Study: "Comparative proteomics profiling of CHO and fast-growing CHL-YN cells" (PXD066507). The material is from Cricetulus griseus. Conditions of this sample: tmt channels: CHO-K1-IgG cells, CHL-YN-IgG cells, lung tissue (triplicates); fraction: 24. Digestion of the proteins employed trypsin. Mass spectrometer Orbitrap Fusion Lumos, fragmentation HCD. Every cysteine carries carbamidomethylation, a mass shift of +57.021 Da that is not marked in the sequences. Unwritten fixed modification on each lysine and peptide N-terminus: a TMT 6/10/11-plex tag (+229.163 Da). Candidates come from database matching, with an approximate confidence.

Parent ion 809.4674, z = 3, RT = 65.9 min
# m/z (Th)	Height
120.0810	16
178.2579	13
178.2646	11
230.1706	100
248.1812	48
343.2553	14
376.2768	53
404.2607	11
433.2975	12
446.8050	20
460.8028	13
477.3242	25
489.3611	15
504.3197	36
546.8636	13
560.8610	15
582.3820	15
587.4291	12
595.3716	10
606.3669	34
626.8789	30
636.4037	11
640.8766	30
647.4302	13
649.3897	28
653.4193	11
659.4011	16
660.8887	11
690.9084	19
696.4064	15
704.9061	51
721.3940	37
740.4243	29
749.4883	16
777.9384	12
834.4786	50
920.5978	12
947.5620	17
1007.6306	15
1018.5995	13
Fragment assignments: 376.2768 (y1), 477.3242 (y2), 606.3669 (y3), 721.3940 (y4), 834.4786 (y5), 947.5620 (y6), 1018.5995 (y7), 587.4291 (b1), 404.2607 (b3++), 920.5978 (b4), 460.8028 (b4++), 1007.6306 (b5), 504.3197 (b5++), 560.8610 (b6++), 640.8766 (b7++), 704.9061 (b8++), 740.4243 (b9++), 230.1706 (cleaved tag)
Top hit: KYGISLCQAILDETK
Probability correct: 99%
Mods: only the fixed ones
Molecular formula: C100[13C]12H187N22[15N]3O31S
Precursor error: -2.3 ppm
Share of listed intensity explained: 60%
Cleavages seen: 13 of 14
Protein match: Annexin (Anxa1, G3I5L3)
Organism: Cricetulus griseus
Neutral mass: 2425.380 Da
Stretches of unproven order: Y2-G3